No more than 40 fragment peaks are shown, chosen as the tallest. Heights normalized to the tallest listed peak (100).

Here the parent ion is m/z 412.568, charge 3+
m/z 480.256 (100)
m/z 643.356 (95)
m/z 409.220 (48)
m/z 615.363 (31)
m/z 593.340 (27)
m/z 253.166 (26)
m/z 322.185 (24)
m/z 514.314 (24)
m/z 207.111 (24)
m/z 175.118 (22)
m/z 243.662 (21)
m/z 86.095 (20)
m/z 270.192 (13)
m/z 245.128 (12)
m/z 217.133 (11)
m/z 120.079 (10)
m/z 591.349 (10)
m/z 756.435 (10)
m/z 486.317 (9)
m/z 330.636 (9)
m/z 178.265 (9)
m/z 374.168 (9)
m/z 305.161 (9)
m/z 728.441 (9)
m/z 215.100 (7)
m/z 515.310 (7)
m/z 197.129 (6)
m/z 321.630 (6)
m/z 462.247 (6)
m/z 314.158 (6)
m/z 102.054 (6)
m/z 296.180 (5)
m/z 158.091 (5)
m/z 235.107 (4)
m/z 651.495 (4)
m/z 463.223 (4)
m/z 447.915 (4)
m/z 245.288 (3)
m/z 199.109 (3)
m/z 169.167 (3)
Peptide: LRPFEIASFR - confident, 99%
Modified residues: none | Chemical formula: C58H90N16O14 | Theoretical neutral mass: 1234.6822 Da | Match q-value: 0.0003 | Neutral mass: 1234.682 Da | Residues whose order the peaks leave open: L1-R2, P3-F4
Assigned peaks: 175.118 -> y1, 322.185 -> y2, 409.220 -> y3, 480.256 -> y4, 593.340 -> y5, 270.192 -> b2, 514.314 -> b4, 643.356 -> b5, 756.435 -> b6, 158.091 -> y1-NH3, 305.161 -> y2-NH3, 462.247 -> y4-H2O, 253.166 -> b2-NH3, 486.317 -> a4, 615.363 -> a5, 728.441 -> a6, 207.111 -> SF-CO internal, 217.133 -> PF-CO internal, 235.107 -> SF internal, 245.128 -> PF internal, 374.168 -> PFE internal, 86.095 -> immonium L/I, 102.054 -> immonium E, 120.079 -> immonium F

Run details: Sample details: organism: Saccharomyces cerevisiae. Peptides were generated by digestion with trypsin. The fragments were produced by HCD.